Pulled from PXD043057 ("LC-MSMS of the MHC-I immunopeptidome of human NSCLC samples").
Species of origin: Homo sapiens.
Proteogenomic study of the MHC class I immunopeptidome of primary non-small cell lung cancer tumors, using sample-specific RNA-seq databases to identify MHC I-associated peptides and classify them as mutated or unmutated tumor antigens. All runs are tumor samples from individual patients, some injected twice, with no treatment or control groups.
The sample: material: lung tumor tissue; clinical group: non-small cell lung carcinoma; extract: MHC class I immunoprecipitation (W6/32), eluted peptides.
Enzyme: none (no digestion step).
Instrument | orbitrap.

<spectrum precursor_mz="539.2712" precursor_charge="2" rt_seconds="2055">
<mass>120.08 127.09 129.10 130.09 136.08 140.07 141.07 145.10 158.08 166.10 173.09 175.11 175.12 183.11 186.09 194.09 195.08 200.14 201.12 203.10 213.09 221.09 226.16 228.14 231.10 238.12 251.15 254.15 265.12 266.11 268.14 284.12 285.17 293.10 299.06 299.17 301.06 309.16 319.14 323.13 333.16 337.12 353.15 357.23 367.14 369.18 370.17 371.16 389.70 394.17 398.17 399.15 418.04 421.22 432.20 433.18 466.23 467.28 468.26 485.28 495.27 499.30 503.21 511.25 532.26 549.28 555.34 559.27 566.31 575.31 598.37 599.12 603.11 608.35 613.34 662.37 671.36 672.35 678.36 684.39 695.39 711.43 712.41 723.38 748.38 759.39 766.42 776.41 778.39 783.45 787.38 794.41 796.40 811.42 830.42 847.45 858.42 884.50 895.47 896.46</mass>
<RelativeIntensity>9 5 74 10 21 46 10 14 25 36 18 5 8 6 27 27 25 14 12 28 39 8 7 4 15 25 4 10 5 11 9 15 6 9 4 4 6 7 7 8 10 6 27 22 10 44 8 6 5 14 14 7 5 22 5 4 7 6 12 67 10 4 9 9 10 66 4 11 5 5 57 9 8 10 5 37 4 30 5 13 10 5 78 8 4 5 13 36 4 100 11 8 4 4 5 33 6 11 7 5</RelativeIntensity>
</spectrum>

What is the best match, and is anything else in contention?
ETANIQRM(+15.99)V
How sure: confident
Close rivals: n/a

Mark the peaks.
  783.45 y7-CH4SO
  712.41 y6-CH4SO
  485.28 y4-CH4SO
  549.28 y4
  598.37 y5-CH4SO
  213.09 b2-H2O
  662.37 y5
  776.41 y6
  847.45 y7
  203.10 a2
  357.23 y3-CH4SO
  421.22 y3
  284.12 b3-H2O
  231.10 b2
  398.17 b4-H2O
  201.12 y2-CH4SO
  884.50 y8-CH4SO
  532.26 y4-NH3
  511.25 b5-H2O
  399.15 b4-NH3
  432.20 int QRM(+15.99)
  830.42 y7-NH3
  265.12 y2
  896.46 b8-CH4SO
  759.39 y6-NH3
  299.17 int ANI
  796.40 b7-NH3

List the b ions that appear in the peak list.
b2.